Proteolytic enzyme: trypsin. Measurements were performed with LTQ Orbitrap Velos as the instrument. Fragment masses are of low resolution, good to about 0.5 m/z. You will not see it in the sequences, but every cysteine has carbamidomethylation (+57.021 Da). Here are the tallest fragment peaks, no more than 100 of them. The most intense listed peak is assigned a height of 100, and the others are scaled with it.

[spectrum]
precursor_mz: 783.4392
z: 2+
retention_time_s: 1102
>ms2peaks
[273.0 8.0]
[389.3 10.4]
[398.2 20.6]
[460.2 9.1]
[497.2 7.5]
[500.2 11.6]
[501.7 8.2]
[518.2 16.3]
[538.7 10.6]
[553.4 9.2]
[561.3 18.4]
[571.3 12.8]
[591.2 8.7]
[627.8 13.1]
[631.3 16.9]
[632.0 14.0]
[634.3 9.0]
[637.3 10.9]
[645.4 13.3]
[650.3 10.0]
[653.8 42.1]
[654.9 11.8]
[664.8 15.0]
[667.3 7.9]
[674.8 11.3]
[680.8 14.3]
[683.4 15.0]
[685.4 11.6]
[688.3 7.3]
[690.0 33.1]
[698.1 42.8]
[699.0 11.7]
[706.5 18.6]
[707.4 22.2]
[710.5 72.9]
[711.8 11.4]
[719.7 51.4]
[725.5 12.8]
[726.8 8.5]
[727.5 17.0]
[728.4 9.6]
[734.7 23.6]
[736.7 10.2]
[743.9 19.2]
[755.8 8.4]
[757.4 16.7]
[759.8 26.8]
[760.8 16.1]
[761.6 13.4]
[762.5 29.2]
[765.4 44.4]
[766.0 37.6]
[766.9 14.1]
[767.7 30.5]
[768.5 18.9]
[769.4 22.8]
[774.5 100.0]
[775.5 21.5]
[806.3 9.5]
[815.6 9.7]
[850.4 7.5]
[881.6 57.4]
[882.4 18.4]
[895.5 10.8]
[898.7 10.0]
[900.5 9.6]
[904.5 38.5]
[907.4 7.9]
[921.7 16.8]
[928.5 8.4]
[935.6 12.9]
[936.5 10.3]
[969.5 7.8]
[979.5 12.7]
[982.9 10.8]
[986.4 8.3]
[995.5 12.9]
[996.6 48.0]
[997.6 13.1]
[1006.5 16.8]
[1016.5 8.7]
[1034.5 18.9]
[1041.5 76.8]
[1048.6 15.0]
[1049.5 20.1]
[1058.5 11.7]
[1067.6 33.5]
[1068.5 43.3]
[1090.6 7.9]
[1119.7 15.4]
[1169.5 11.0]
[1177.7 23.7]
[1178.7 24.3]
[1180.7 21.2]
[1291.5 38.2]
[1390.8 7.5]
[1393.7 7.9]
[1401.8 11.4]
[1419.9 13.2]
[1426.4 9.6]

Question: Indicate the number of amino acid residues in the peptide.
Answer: The peptide has 14 residues.

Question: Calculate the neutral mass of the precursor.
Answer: Multiplying (m/z − 1.00728) by 2 gives a neutral mass of 1564.864 Da.

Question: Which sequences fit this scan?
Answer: LGSQLADLHLENKK [99%]

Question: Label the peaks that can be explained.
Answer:
parent-H2O++	774.5
b13++	710.5
y7	881.6
y8	996.6
b12	1291.5
y9	1067.6
b11	1177.7
y10	1180.7
y7 iso1	882.4
y5	631.3
y4	518.2
b10	1048.6
b13	1419.9
y8 iso1	997.6
b9	935.6
y8-NH3	979.5
b7	685.4
b13-H2O	1401.8
y3	389.3
b7-H2O	667.3
a9	907.4

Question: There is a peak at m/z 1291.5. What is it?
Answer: m/z 1291.5 is labelled b12, which refers to the first 12 residues (LGSQLADLHLEN), charge 1+.

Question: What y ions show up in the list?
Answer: y3, y4, y5, y7, y8, y9 and y10.